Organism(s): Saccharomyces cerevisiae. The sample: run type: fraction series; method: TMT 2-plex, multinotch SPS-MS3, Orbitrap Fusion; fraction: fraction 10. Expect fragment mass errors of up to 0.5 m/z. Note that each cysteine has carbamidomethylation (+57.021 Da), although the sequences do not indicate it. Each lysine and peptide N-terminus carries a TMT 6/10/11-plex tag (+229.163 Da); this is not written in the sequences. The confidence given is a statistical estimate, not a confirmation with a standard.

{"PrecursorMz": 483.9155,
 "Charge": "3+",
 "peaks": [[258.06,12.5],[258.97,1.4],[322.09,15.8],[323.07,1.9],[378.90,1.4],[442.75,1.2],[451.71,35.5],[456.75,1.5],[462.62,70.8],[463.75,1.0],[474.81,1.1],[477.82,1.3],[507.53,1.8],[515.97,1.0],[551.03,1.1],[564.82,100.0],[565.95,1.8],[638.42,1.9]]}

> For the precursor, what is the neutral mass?
The expression (m/z − 1.00728) × 3 evaluates to 1448.725 Da.

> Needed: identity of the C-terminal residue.
Arginine, i.e. R.

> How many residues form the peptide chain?
Its length is 9 residues.

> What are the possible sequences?
RLQEQEDM[Oxidation]R (confident)

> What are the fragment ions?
{"y2": 322.09, "b7^2": 564.82}

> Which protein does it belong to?
Uncharacterized protein YGL082W (YGL082W, P53155), residues 318 to 326.

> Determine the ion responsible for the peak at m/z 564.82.
Ion b7^2 is the peak at m/z 564.82: the first 7 residues (RLQEQED), charge 2+.

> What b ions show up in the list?
b7.

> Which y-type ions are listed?
y2.